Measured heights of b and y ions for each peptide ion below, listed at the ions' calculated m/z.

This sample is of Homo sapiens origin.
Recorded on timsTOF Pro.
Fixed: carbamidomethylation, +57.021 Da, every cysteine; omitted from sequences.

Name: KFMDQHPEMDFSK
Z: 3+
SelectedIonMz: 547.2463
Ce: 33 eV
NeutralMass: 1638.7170
• 234.145=999 [y2]
• 276.171=486 [b2]
• 381.213=874 [y3]
• 495.721=541 [y8^2+]
• 496.240=444 [y4]
• 522.238=624 [b4]
• 627.281=576 [y5]
• 682.784=361 [y11^2+]
• 756.318=611 [y12^2+]
• 756.323=638 [y6]
• 787.356=229 [b6]
• 853.376=555 [y7]
• 1118.494=395 [y9]
• 1259.518=215 [b10]
//

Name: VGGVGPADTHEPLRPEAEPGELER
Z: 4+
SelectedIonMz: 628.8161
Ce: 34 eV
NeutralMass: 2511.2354
• 304.162=622 [y2]
• 313.187=950 [b4]
• 563.772=565 [y10^2+]
• 698.365=770 [y12^2+]
• 700.362=712 [y6]
• 746.891=688 [y13^2+]
• 811.413=901 [y14^2+]
• 829.405=410 [y7]
• 879.942=999 [y15^2+]
• 930.466=647 [y16^2+]
• 987.979=401 [y17^2+]
• 1023.498=655 [y18^2+]
• 1029.485=270 [y9]
• 1072.024=459 [y19^2+]
//

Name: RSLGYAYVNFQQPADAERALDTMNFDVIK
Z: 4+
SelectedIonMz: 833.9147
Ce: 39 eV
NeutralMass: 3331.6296
• 260.197=784 [y2]
• 406.208=999 [b7^2+]
• 577.309=552 [b5]
• 586.298=502 [b10^2+]
• 648.346=257 [b6]
• 650.328=153 [b11^2+]
• 714.357=821 [b12^2+]
• 735.404=539 [y6]
• 811.410=723 [b7]
• 811.914=570 [y14^2+]
• 869.427=368 [y15^2+]
• 904.946=576 [y16^2+]
• 910.478=423 [b8]
• 953.472=429 [y17^2+]
• 955.955=607 [b17^2+]
• 1017.502=607 [y18^2+]
• 1024.521=502 [b9]
• 1069.524=429 [b19^2+]
• 1081.531=153 [y19^2+]
• 1082.519=772 [y9]
• 1155.065=527 [y20^2+]
• 1171.589=300 [b10]
• 1212.087=466 [y21^2+]
• 1299.648=282 [b11]
• 1427.707=331 [b12]
//

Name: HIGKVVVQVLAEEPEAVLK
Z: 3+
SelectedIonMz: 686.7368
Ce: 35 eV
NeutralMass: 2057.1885
• 317.705=999 [b6^2+]
• 328.703=807 [y6^2+]
• 359.265=755 [y3]
• 430.302=681 [y4]
• 480.803=651 [b9^2+]
• 535.335=215 [b5]
• 634.404=303 [b6]
• 637.385=725 [b12^2+]
• 656.398=503 [y6]
• 733.472=577 [b7]
• 785.440=488 [y7]
• 814.954=755 [b15^2+]
• 861.531=496 [b8]
• 914.483=599 [y8]
• 960.599=511 [b9]
• 985.520=696 [y9]
• 1098.604=281 [y10]
• 1197.672=252 [y11]
• 1325.731=326 [y12]
//

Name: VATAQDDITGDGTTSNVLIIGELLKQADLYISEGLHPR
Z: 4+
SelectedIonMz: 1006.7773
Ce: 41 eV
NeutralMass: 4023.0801
• 272.172=625 [y2]
• 290.172=411 [y5^2+]
• 343.198=285 [b4]
• 398.209=458 [y7^2+]
• 409.231=280 [y3]
• 454.751=658 [y8^2+]
• 471.256=836 [b5]
• 522.315=257 [y4]
• 536.283=583 [y9^2+]
• 579.336=318 [y5]
• 586.283=607 [b6]
• 592.825=532 [y10^2+]
• 650.338=691 [y11^2+]
• 685.857=420 [y12^2+]
• 701.310=238 [b7]
• 708.379=196 [y6]
• 749.886=327 [y13^2+]
• 795.411=817 [y7]
• 813.934=523 [y14^2+]
• 814.394=999 [b8]
• 870.476=481 [y15^2+]
• 908.495=467 [y8]
• 915.442=388 [b9]
• 927.018=107 [y16^2+]
• 972.463=247 [b10]
• 991.539=322 [y17^2+]
• 1020.050=420 [y18^2+]
• 1071.558=696 [y9]
• 1076.592=266 [y19^2+]
• 1087.490=350 [b11]
• 1133.134=275 [y20^2+]
• 1184.642=219 [y10]
• 1189.676=182 [y21^2+]
• 1239.210=266 [y22^2+]
• 1245.559=159 [b13]
• 1327.698=294 [b26^2+]
• 1339.747=257 [y24^2+]
• 1346.607=42 [b14]
• 1390.271=341 [y25^2+]
• 1420.730=182 [b28^2+]
• 1605.854=303 [y30^2+]
//

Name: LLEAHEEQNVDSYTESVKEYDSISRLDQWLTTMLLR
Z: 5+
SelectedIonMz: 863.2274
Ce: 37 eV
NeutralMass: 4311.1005
• 401.287=649 [y3]
• 532.328=175 [y4]
• 532.754=849 [b9^2+]
• 564.314=325 [b5]
• 582.288=549 [b10^2+]
• 633.375=493 [y5]
• 639.802=999 [b11^2+]
• 683.318=406 [b12^2+]
• 693.357=69 [b6]
• 734.423=899 [y6]
• 816.948=456 [y13^2+]
• 822.399=87 [b7]
• 847.507=375 [y7]
• 950.458=456 [b8]
• 1033.586=169 [y8]
• 1056.051=580 [y17^2+]
• 1064.501=356 [b9]
• 1120.573=575 [y18^2+]
• 1163.569=406 [b10]
• 1184.620=325 [y19^2+]
• 1392.715=493 [y23^2+]
//

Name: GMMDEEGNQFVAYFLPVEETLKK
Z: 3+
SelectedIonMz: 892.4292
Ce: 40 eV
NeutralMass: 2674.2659
• 435.137=553 [b4]
• 472.277=861 [y8^2+]
• 602.353=904 [y10^2+]
• 693.222=404 [b6]
• 719.403=712 [y12^2+]
• 747.425=362 [y6]
• 768.937=244 [y13^2+]
• 842.471=808 [y14^2+]
• 906.501=680 [y15^2+]
• 943.546=585 [y8]
• 992.033=585 [y17^2+]
• 992.345=999 [b9]
• 1056.554=744 [y18^2+]
• 1056.630=744 [y9]
• 1121.076=340 [y19^2+]
• 1139.413=883 [b10]
• 1178.589=553 [y20^2+]
• 1238.482=383 [b11]
• 1244.109=478 [y21^2+]
• 1309.519=319 [b12]
• 1366.762=202 [y11]
//

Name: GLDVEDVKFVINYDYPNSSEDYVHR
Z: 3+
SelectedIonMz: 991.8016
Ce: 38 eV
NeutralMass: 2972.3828
• 312.178=486 [y2]
• 385.208=452 [b4]
• 602.273=657 [y10^2+]
• 629.278=342 [b6]
• 665.356=828 [b12^2+]
• 683.805=691 [y11^2+]
• 689.337=150 [y5]
• 728.346=335 [b7]
• 741.318=452 [y12^2+]
• 746.888=637 [b13^2+]
• 804.401=684 [b14^2+]
• 818.379=246 [y6]
• 822.850=650 [y13^2+]
• 856.441=198 [b8]
• 905.411=219 [y7]
• 992.443=999 [y8]
• 1003.509=274 [b9]
• 1034.997=581 [b18^2+]
• 1059.482=376 [y17^2+]
• 1102.578=226 [b10]
• 1106.486=527 [y9]
• 1123.529=130 [y18^2+]
• 1203.539=315 [y10]
• 1215.662=438 [b11]
• 1230.577=438 [y20^2+]
• 1295.098=609 [y21^2+]
• 1400.143=342 [b24^2+]
//

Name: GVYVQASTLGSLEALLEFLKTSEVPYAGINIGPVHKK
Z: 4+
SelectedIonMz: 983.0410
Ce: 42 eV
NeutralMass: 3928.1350
• 320.160=448 [b3]
• 419.229=298 [b4]
• 531.825=616 [y10^2+]
• 547.287=422 [b5]
• 608.388=331 [y5]
• 618.325=383 [b6]
• 648.875=804 [y12^2+]
• 665.409=694 [y6]
• 697.401=603 [y13^2+]
• 705.357=298 [b7]
• 746.935=331 [y14^2+]
• 778.493=389 [y7]
• 806.404=311 [b8]
• 811.457=967 [y15^2+]
• 892.536=234 [y8]
• 919.488=253 [b9]
• 969.544=402 [y18^2+]
• 1062.642=474 [y10]
• 1154.625=999 [b22^2+]
• 1393.795=324 [y13]
//

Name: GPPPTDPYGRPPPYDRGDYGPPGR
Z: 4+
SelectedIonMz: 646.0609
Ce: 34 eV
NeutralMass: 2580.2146
• 252.134=433 [b3]
• 381.182=377 [y7^2+]
• 646.331=545 [y6]
• 772.368=999 [y14^2+]
• 804.378=908 [b15^2+]
• 818.379=615 [y8]
//

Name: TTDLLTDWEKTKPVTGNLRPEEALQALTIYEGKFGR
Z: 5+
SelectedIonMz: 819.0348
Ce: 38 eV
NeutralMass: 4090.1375
• 318.130=787 [b3]
• 379.209=654 [y3]
• 428.719=752 [y7^2+]
• 431.214=336 [b4]
• 544.298=168 [b5]
• 564.325=539 [y5]
• 592.327=80 [y10^2+]
• 627.846=80 [y11^2+]
• 693.368=999 [y6]
• 856.431=575 [y7]
• 969.515=407 [y8]
• 1070.563=645 [y9]
• 1254.684=177 [y11]
• 1298.666=787 [b23^2+]
• 1304.637=539 [b11]
• 1444.785=699 [y26^2+]
//